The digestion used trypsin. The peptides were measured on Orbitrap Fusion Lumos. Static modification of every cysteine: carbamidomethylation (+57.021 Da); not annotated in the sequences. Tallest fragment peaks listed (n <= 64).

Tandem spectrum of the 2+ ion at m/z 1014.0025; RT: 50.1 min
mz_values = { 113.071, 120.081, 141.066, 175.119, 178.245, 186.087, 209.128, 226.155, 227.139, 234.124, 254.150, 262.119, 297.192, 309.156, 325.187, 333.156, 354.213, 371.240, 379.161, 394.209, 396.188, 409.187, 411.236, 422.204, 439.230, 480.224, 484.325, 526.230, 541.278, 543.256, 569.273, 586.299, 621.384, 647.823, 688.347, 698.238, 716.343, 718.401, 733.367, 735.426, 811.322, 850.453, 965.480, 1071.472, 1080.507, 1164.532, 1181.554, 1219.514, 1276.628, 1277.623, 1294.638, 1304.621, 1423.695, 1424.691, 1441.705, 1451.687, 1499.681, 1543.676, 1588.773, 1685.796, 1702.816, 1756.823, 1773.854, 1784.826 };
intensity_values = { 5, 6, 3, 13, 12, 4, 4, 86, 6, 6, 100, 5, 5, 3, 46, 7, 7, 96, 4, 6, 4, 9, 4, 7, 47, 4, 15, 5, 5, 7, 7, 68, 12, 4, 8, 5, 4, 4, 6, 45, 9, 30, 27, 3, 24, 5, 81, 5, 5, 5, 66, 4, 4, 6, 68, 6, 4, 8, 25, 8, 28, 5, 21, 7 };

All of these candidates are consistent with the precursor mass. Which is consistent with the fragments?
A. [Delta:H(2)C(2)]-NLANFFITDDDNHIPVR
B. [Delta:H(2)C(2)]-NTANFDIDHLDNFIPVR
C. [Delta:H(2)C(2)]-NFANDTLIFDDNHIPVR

A, sequence [Delta:H(2)C(2)]-NLANFFITDDDNHIPVR.

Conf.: 90%
Fragment ions:
113.071,a1
120.081,immonium F
141.066,b1
175.119,y1
186.087,int AN
226.155,a2
234.124,int NF-CO
254.150,b2
262.119,int NF
297.192,a3
325.187,b3
333.156,int ANF
354.213,y3-NH3
371.240,y3
409.187,int NFF
411.236,a4
422.204,b4-NH3
439.230,b4
480.224,int ANFF
484.325,y4
569.273,b5-NH3
586.299,b5
621.384,y5
647.823,y11^2+
716.343,b6-NH3
718.401,y6-NH3
733.367,b6
735.426,y6
850.453,y7
965.480,y8
1080.507,y9
1164.532,y10-NH3
1181.554,y10
1276.628,y11-H2O
1277.623,y11-NH3
1294.638,y11
1423.695,y12-H2O
1424.691,y12-NH3
1441.705,y12
1543.676,b13
1588.773,y13
1685.796,y14-NH3
1702.816,y14
1756.823,y15-NH3
1773.854,y15